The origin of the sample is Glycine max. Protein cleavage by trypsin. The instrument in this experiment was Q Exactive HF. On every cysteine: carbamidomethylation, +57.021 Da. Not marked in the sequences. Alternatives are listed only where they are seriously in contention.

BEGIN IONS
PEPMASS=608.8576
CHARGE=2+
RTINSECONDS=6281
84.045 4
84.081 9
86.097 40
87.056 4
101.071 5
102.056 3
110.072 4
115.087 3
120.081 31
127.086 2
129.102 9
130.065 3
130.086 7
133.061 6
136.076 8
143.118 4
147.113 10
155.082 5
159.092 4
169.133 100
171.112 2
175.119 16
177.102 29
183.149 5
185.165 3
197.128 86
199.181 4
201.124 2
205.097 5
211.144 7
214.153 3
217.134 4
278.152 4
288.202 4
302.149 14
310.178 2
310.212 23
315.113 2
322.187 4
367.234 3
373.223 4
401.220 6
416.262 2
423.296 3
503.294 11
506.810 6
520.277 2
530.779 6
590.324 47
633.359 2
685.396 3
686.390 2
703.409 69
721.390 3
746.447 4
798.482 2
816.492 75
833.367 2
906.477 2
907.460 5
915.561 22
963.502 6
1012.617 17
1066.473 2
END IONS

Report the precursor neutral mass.
1215.701 Da, which is the difference m/z − 1.00728 multiplied by 2.

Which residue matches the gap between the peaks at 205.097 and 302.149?
The distance between the peaks is 97.052, which fits the residue mass of proline (P), 97.053.

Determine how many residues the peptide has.
Number of residues: 11.

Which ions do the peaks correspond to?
{"175.119": "y1", "288.202": "y2", "416.262": "y3", "503.294": "y4", "590.324": "y5", "703.409": "y6", "816.492": "y7", "915.561": "y8", "1012.617": "y9", "506.810": "y9^2", "205.097": "b2", "302.149": "b3", "401.220": "b4", "685.396": "y6-H2O", "798.482": "y7-H2O", "177.102": "a2", "373.223": "a4", "169.133": "internal PV-CO", "197.128": "internal PV", "201.124": "internal LS", "310.212": "internal PVI", "423.296": "internal PVIL", "84.045": "imm. Q-NH3", "86.097": "imm. L/I", "101.071": "imm. Q", "120.081": "imm. F"}

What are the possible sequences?
GFPVILSSQLR (confidence 0.99)
Looks chimeric with: TGPGCLIELMK/2 at m/z 609.81, with y1 147.113, y2 278.152, y4 520.277, y5 633.359, y6 746.447, y7 906.477, y8 963.502